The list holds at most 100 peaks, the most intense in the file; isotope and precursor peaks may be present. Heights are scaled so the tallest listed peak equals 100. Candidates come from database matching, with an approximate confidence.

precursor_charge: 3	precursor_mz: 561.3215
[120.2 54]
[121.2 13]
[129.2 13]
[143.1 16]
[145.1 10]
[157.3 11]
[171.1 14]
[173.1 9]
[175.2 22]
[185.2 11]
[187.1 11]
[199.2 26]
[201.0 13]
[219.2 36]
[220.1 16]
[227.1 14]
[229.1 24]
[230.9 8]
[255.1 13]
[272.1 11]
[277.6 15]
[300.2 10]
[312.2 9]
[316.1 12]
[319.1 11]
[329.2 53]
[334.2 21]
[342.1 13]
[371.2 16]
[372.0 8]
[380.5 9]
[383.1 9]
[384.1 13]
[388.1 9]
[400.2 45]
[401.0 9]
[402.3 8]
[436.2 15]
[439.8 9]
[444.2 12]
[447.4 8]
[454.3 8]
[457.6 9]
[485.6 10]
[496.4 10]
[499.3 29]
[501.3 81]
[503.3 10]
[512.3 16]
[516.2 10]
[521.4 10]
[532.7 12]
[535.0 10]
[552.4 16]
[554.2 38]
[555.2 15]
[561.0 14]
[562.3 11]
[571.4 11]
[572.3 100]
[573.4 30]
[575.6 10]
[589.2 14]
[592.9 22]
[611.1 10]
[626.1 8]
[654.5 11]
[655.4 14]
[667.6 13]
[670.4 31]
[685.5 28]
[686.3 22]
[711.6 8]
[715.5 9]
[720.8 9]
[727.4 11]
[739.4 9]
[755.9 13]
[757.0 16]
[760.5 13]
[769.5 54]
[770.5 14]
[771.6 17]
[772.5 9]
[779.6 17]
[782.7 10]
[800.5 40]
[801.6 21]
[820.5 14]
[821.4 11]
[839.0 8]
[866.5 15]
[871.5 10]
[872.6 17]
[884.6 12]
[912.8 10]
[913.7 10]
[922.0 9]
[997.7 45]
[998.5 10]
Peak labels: 572.3 is y6, 501.3 is y5, 769.5 is b7, 329.2 is y3, 400.2 is y4, 800.5 is y8, 670.4 is b6, 573.4 is y6 iso1, 499.3 is b9(2+), 685.5 is y7, 175.2 is y1, 801.6 is y8 iso1, 770.5 is b7 iso1, 272.1 is y2, 300.2 is b5(2+), 312.2 is y3-NH3, 457.6 is y9(2+)
Sequence: ILKDEAVIDIATAGPR, almost certain, 99%
Mods: none | Chemical formula: C74H128N20O24 | Monoisotopic mass: 1680.9410 Da | Intensity explained: 34% | Backbone bonds with an ion: 11 of 15 | Organism: Methylorubrum extorquens | Order taken from the database: I1-E5

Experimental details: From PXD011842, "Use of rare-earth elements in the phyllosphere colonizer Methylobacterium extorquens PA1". The sample analysed here came from Methylorubrum extorquens PA1. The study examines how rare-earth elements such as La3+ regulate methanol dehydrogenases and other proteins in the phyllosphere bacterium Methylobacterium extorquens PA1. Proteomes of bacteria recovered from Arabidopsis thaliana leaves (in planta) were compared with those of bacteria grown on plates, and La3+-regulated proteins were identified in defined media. Sample conditions: strain: PA1; material: bacterial cells. Proteins were subjected to digestion with trypsin. Instrument: Orbitrap Fusion; fragmentation: HCD. Fragment tolerance: 0.5 m/z.